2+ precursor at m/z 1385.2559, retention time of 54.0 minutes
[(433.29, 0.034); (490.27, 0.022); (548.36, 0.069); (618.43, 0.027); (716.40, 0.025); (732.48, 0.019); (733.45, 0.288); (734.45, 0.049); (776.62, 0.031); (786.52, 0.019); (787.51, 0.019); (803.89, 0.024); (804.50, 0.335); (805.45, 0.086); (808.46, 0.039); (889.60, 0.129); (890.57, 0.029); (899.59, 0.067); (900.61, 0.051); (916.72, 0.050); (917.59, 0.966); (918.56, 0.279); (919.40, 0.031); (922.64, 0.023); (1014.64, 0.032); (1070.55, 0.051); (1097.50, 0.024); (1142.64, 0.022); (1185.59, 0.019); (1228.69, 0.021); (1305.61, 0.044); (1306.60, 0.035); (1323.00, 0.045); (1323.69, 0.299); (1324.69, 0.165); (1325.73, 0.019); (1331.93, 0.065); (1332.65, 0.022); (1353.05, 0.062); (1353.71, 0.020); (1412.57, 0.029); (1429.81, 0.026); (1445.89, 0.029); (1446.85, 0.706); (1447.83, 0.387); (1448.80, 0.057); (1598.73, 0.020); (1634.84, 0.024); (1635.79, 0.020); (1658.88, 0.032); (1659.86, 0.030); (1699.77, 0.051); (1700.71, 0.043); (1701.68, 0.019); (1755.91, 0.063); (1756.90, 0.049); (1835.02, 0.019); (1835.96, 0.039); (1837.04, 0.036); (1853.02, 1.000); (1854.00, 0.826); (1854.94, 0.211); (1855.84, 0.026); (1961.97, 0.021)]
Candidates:
#1 [iTRAQ8plex]-QGQDAIPPPDPGEQIFNLPK[iTRAQ8plex] 0.98
Mods: an iTRAQ 8-plex tag on the N-terminus and an iTRAQ 8-plex tag on K20
Monoisotopic mass: 2768.4959 Da
Share of listed intensity explained: 82%
Backbone bonds with an ion: 10 of 19
Precursor neutral mass: 2768.497 Da
Residues whose order the peaks leave open: Q1-G2, P9-D10, P11-I15, F16-L18, P19-K20
Fragment ions: 490.27 (b2); 548.36 (y2); 618.43 (b3); 716.40 (b4-NH3); 733.45 (b4); 734.45 (b4 M+1); 804.50 (b5); 805.45 (b5 M+1); 889.60 (a6); 899.59 (b6-H2O); 917.59 (b6); 918.56 (b6 M+1); 922.64 (y5); 1014.64 (b7); 1305.61 (b10-H2O); 1323.69 (b10); 1324.69 (b10 M+1); 1429.81 (y10-NH3); 1446.85 (y10); 1447.83 (y10 M+1); 1658.88 (y12); 1659.86 (y12 M+1); 1755.91 (y13); 1756.90 (y13 M+1); 1835.02 (y14-H2O); 1835.96 (y14-NH3); 1837.04 (y14-NH3 M+1); 1853.02 (y14); 1854.00 (y14 M+1)

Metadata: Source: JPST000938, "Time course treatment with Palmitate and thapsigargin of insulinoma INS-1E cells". Organism: Rattus rattus. Sample details: material: INS-1E insulinoma cells; strain: INS-1E. The proteins were cleaved with trypsin. The mass spectrometer used was LTQ Orbitrap Velos, with CID as the fragmentation method. The fragment scans are low resolution (about ±0.5 m/z).